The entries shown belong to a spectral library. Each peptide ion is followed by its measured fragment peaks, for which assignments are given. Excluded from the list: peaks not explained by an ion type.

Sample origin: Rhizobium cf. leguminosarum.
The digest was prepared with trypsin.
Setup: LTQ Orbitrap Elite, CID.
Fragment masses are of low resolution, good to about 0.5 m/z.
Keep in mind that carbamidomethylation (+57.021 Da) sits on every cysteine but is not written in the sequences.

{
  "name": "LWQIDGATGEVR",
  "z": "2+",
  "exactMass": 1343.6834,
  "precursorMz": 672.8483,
  "msms": [[271.97, 12, "a2"], [273.93, 17, "y2"], [299.87, 38, "b2"], [427.99, 45, "b3"], [429.03, 10, "b3 13C"], [460.03, 34, "y4"], [513.12, 11, "a4"], [514.23, 27, "y10-H2O^2+"], [523.09, 36, "b4-H2O or y10^2+"], [541.11, 32, "b4"], [542.09, 10, "b4 13C"], [561.11, 49, "y5"], [616.17, 15, "y11^2+"], [632.13, 10, "y6"], [663.42, 32, "prec-H2O^2+"], [689.17, 68, "y7"], [690.12, 20, "y7 13C"], [784.28, 22, "b7"], [804.22, 100, "y8"], [805.19, 27, "y8 13C"], [885.27, 15, "b8"], [917.23, 89, "y9"], [918.29, 29, "y9 13C"], [1028.31, 10, "y10-NH3"], [1045.29, 75, "y10"], [1046.31, 33, "y10 13C"], [1071.30, 11, "b10"]]
}
Confidence in the match: 99%

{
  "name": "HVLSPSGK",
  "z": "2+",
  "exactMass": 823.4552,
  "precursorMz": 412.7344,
  "msms": [[128.85, 4, "y1-H2O"], [203.86, 4, "y2"], [208.86, 40, "a2"], [236.88, 52, "b2"], [332.02, 8, "b3-H2O"], [349.93, 3, "b3"], [388.03, 7, "y4"], [389.02, 2, "y4 13C"], [403.58, 15, "prec-H2O^2+"], [437.01, 2, "b4"], [475.09, 8, "y5"], [476.05, 2, "y5 13C"], [570.20, 5, "y6-H2O"], [588.17, 100, "y6"], [589.11, 26, "y6 13C"], [621.12, 3, "b6"], [660.18, 2, "b7-H2O"], [678.07, 4, "b7"], [687.27, 22, "y7"], [688.22, 9, "y7 13C"]]
}
Confidence in the match: 99%